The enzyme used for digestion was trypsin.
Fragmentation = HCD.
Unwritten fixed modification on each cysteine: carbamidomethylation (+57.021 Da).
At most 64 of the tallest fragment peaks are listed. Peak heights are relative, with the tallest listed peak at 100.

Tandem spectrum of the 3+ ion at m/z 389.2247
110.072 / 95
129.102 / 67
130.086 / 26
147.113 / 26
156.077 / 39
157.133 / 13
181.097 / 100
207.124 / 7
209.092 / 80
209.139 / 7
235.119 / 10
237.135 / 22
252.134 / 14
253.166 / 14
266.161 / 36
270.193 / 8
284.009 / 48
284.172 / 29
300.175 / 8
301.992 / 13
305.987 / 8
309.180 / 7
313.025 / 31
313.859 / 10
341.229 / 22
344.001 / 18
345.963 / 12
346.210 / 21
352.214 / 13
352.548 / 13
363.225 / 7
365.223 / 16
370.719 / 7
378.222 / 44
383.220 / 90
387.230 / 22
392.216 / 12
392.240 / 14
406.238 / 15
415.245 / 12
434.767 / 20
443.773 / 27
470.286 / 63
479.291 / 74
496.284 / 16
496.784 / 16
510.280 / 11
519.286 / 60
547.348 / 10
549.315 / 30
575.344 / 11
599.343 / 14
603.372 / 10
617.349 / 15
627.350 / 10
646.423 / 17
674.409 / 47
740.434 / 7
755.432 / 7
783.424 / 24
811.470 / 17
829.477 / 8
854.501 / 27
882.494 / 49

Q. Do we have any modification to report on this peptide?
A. Yes, this peptide has cyclisation to pyroglutamate on the N-terminus.

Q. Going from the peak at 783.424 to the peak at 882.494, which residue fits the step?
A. The residue mass of valine (V) is 99.068, which matches the gap of 99.070.

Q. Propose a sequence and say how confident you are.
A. (-17.03)-QPALRPHVHK
Reliability: confident, 99%

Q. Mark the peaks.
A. 147.113 = y1, 284.172 = y2, 617.349 = y5, 309.180 = y5(2+), 387.230 = y6(2+), 443.773 = y7(2+), 479.291 = y8(2+), 352.214 = y9(3+), 209.092 = b2, 549.315 = b5, 783.424 = b7, 392.216 = b7(2+), 882.494 = b8, 510.280 = b9(2+), 129.102 = y1-18, 130.086 = y1-17, 266.161 = y2-18, 181.097 = a2, 252.134 = a3, 755.432 = a7, 854.501 = a8, 383.220 = prec-18(3+), 207.124 = int PH-28, 209.139 = int HV-28, 235.119 = int PH, 237.135 = int HV, 270.193 = int LR, 341.229 = int ALR, 110.072 = Imm-H, 352.548 = y9(3+) 13C